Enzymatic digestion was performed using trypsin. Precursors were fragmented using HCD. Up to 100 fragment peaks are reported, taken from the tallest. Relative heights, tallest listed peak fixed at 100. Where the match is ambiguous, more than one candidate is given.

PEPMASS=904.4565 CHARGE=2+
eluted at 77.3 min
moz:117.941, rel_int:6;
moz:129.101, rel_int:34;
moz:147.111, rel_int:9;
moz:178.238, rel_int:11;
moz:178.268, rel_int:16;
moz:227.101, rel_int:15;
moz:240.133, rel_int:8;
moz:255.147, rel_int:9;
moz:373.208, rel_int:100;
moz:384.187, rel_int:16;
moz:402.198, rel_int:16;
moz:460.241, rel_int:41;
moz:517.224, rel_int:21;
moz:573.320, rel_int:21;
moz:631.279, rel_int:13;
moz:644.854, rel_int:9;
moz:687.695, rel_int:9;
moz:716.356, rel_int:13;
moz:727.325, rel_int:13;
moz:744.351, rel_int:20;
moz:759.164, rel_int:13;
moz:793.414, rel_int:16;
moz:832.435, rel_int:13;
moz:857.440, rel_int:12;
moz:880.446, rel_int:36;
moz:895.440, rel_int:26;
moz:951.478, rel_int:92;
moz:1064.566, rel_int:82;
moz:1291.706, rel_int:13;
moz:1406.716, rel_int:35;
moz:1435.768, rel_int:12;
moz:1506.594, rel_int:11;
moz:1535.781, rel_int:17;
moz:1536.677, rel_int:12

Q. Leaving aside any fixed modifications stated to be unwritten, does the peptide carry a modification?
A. Negative.

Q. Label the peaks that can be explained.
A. 147.111 = y1; 373.208 = y3; 460.241 = y4; 573.320 = y5; 793.414 = y7; 880.446 = y8; 951.478 = y9; 1064.566 = y10; 1291.706 = y12; 1406.716 = y13; 1535.781 = y14; 832.435 = y15++; 402.198 = b4; 517.224 = b5; 631.279 = b6; 744.351 = b7; 857.440 = b8; 129.101 = y1-H2O; 255.147 = b3-H2O; 384.187 = b4-H2O; 727.325 = b7-NH3; 716.356 = a7; 895.440 = parent-H2O++; 227.101 = PE internal

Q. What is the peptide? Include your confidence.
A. GSKEDNLIASGYLSPEK
Chance of being right: 0.99

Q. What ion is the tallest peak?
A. For m/z 373.208, the assignment is y3: the last 3 residues (PEK), charge 1+.